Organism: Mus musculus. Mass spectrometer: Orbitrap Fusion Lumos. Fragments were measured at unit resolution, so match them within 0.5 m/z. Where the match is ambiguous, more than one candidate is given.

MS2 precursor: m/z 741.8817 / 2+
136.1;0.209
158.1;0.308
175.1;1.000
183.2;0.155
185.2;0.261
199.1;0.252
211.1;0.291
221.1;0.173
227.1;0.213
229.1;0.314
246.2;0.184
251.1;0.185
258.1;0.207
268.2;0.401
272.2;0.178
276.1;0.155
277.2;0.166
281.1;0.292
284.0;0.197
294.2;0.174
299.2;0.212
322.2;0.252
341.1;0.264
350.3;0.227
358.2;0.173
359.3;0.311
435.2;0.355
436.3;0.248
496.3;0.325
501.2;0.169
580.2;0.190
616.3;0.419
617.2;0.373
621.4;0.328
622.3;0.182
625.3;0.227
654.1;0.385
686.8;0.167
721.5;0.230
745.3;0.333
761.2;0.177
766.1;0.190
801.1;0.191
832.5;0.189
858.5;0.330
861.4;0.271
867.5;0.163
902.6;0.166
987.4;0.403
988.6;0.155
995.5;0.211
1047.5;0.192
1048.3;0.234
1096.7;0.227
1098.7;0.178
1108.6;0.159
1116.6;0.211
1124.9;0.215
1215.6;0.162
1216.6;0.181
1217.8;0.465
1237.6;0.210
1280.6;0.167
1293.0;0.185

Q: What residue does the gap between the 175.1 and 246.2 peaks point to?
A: The spacing comes out at 71.1. That corresponds to alanine (A), residue mass 71.0.

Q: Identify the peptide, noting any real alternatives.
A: [Ammonia-loss]-QRVEELEQELAR [very high, 99%]

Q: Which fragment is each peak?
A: y_1-NH3 at 158.1 | y_1 at 175.1 | y_2 at 246.2 | b_2-NH3 at 251.1 | b_2 at 268.2 | b_3-NH3 at 350.3 | y_3 at 359.3 | b_4 at 496.3 | y_5 at 616.3 | b_5 at 625.3 | y_6 at 745.3 | y_7 at 858.5 | b_7 at 867.5 | y_8 at 987.4 | y_8 M+1 at 988.6 | b_8 at 995.5 | y_9 at 1116.6 | y_10 at 1215.6 | b_10 at 1237.6

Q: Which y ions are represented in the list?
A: y1, y2, y3, y5, y6, y7, y8, y9 and y10.

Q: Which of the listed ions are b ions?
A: b2, b4, b5, b7, b8 and b10.

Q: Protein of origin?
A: Ubiquitin-like modifier-activating enzyme 5 (Uba5, Q8VE47), residues 10 to 21.

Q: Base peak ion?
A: m/z 175.1: y_1, the last residue (R), charge 1+.